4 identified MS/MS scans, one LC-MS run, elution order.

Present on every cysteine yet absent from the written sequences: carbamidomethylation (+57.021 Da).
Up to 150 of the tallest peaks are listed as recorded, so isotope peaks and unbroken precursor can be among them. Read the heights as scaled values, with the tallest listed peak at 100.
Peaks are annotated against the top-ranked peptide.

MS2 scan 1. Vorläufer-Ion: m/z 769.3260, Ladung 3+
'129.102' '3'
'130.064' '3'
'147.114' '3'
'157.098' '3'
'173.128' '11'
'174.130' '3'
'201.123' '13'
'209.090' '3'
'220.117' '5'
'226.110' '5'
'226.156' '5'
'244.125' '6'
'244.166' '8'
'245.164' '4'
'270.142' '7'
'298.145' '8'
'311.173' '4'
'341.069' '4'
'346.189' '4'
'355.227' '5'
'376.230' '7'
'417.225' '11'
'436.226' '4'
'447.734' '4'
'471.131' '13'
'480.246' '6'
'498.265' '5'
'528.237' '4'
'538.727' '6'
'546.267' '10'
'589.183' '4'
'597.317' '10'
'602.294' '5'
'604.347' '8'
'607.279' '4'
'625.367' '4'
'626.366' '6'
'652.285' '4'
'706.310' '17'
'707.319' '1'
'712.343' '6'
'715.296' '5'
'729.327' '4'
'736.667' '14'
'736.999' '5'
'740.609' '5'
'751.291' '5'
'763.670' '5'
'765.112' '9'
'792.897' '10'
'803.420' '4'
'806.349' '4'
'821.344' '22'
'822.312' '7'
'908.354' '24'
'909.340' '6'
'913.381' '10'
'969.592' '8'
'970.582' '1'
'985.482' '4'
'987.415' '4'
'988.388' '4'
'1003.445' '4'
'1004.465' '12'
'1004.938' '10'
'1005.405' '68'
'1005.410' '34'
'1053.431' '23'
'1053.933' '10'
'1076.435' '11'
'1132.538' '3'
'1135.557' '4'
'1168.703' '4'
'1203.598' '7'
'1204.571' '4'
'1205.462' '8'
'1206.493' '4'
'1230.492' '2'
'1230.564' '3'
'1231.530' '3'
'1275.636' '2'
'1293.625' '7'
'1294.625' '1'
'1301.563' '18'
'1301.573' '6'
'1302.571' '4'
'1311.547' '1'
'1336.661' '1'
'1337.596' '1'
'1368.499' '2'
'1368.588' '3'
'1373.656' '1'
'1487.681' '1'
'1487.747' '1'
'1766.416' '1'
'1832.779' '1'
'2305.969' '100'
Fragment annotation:
* 173.128 = a2
* 174.130 = a2 isotope
* 201.123 = b2
* 270.142 = b3-H3PO4
* 346.189 = y3
* 417.225 = y4
* 498.265 = b5-H3PO4
* 538.727 = y10²⁺
* 546.267 = y5
* 597.317 = b6-H3PO4
* 602.294 = b11-H3PO4²⁺
* 712.343 = b7-H3PO4
* 736.667 = prec-H3PO4³⁺
* 736.999 = prec-H3PO4³⁺ isotope
* 806.349 = y14²⁺
* 908.354 = y8
* 913.381 = y16²⁺
* 987.415 = y9-H2O
* 988.388 = y9-NH3
* 1005.405 = y9
* 1053.431 = y18²⁺
* 1053.933 = y18²⁺ isotope
* 1076.435 = y10
* 1132.538 = b10-H3PO4
* 1203.598 = b11-H3PO4
* 1205.462 = y11
* 1301.563 = b11
* 1302.571 = b11 isotope
* 2305.969 = prec
Ranking: {"TVS[Phospho]IDVDKYEAPSDCEAGNR": 0.99}

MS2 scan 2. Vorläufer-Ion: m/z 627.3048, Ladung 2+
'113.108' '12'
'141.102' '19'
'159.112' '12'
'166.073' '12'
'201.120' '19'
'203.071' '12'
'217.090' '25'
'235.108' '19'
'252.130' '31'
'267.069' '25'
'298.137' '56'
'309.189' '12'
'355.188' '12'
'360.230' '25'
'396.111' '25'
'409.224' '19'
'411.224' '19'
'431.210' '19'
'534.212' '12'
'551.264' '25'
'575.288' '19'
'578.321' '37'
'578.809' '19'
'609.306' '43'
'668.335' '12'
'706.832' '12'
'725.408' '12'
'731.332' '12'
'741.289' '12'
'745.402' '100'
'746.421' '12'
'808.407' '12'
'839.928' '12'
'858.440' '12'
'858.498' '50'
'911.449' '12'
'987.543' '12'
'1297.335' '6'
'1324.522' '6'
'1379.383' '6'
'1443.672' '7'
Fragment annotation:
* 267.069 = b2
* 298.137 = b3-H3PO4
* 396.111 = b3
* 411.224 = b4-H3PO4
* 578.321 = prec-H3PO4²⁺
* 745.402 = y7
* 858.498 = y8
* 987.543 = y9
Ranking: {"S[Phospho]VELPSVSDLK": 0.90}

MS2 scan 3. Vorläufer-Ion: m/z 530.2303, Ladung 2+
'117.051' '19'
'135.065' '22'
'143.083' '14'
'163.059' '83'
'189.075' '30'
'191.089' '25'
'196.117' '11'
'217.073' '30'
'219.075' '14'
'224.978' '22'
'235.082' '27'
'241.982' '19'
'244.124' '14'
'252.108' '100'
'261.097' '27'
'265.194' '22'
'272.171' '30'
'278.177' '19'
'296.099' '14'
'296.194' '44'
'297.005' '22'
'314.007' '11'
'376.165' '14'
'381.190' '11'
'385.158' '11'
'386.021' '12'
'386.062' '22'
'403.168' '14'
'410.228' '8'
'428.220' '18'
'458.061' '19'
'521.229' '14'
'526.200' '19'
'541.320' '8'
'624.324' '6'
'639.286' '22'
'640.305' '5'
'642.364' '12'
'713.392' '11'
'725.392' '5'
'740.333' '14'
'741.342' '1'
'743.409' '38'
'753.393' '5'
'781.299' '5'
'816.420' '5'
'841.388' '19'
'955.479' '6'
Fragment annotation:
* 219.075 = b2
* 272.171 = y2
* 403.168 = b4-H2O
* 428.220 = y4-H3PO4
* 521.229 = prec-H2O²⁺
* 526.200 = y4
* 639.286 = y5
* 642.364 = y6-H3PO4
* 740.333 = y6
* 741.342 = y6 isotope
* 743.409 = y7-H3PO4
* 841.388 = y7
Ranking: {"SMTTISS[Phospho]PR": 0.85, "SMTTIS[Phospho]SPR": 0.15}
The doubt is over which residue is modified.

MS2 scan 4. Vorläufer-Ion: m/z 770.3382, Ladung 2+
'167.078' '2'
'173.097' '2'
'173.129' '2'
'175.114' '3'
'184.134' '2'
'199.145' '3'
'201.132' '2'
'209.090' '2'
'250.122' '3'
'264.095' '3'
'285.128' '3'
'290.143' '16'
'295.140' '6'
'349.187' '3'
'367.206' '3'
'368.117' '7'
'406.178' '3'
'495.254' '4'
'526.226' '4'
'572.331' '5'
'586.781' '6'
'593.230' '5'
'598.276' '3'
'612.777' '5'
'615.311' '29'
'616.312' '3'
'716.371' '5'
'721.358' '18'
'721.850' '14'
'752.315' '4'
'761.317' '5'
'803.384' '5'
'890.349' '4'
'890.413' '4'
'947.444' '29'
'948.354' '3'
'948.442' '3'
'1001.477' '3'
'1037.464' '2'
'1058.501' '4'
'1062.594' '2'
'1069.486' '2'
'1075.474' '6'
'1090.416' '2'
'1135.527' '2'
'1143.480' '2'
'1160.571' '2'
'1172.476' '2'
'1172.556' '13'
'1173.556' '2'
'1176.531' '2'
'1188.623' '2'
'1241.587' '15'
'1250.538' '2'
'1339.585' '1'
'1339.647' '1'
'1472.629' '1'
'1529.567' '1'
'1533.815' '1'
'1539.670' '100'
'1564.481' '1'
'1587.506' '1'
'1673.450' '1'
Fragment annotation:
* 173.129 = a2
* 290.143 = y2
* 368.117 = b3
* 495.254 = b5-H3PO4
* 586.781 = y11²⁺
* 593.230 = b5
* 598.276 = y5-NH3
* 615.311 = y5
* 616.312 = y5 isotope
* 716.371 = y6
* 721.358 = prec-H3PO4²⁺
* 803.384 = y7
* 890.413 = y8
* 947.444 = y9
* 948.442 = y9 isotope
* 1172.556 = y11
* 1173.556 = y11 isotope
* 1241.587 = y12-H3PO4
* 1250.538 = b12
* 1539.670 = prec
Ranking: {"SLS[Phospho]PQGSSTPIDDR": 0.90, "S[Phospho]LSPQGSSTPIDDR": 0.10}
The doubt is over which residue is modified.

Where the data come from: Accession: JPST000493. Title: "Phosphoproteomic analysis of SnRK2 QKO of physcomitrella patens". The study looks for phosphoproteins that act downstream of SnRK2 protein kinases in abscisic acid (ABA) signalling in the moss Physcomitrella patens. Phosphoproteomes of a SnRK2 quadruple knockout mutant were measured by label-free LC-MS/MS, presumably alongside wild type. Sample conditions: organism: Physcomitrella patens. Digestion: trypsin. The experiment used TripleTOF 5600 as its mass spectrometer.